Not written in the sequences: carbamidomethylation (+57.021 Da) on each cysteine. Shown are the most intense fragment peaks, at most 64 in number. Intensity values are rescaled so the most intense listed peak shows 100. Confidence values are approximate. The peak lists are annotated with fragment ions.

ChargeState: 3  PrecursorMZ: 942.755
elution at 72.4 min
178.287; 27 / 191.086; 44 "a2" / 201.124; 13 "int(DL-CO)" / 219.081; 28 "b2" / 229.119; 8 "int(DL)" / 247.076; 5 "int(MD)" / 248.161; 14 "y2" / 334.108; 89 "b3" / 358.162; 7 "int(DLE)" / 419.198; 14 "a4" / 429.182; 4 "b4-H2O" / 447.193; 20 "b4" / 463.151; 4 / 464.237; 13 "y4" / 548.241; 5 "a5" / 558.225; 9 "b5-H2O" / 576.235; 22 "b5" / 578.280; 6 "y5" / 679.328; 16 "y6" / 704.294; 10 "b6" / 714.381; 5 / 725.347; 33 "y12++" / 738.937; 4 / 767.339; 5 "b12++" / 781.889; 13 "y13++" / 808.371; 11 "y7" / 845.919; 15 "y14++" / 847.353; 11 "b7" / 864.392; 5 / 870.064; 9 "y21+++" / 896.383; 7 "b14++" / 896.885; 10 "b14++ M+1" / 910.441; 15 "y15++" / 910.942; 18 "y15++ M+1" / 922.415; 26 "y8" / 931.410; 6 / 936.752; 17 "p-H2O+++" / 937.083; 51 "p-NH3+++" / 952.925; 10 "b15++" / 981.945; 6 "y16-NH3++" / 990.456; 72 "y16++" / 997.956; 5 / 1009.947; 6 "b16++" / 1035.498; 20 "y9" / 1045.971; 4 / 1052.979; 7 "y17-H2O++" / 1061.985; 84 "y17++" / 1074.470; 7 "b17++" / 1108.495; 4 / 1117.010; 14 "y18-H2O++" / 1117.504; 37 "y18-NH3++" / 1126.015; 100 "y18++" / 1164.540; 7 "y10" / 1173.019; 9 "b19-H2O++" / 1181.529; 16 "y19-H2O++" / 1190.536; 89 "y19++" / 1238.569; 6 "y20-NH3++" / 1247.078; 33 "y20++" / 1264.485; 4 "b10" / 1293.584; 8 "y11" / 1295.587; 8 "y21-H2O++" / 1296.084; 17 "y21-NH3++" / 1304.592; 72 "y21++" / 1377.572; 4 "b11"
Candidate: SMDLEQE[+14.0157]CEQLREELNETNSETK
Assignment confidence: high
Calculated monoisotopic mass: 2825.2331 Da | Bonds covered: 19 of 22 | Source protein: DNA-directed RNA polymerase subunit beta' (rpoC, P0A8T8) | Residues: 191-213 | Protein's organism: Escherichia coli | Measured neutral mass: 2825.243 Da

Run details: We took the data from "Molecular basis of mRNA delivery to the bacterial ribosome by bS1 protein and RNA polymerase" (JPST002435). This sample is of Escherichia coli origin. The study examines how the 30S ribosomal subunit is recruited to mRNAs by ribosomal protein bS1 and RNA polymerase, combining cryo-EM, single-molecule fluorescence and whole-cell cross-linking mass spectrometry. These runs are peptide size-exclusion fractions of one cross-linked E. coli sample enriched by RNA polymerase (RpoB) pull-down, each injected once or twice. Sample conditions: fraction: peptide SEC fraction 8. Protein digestion was performed with trypsin. For these measurements the instrument was Orbitrap Fusion Lumos and fragmentation was done by HCD.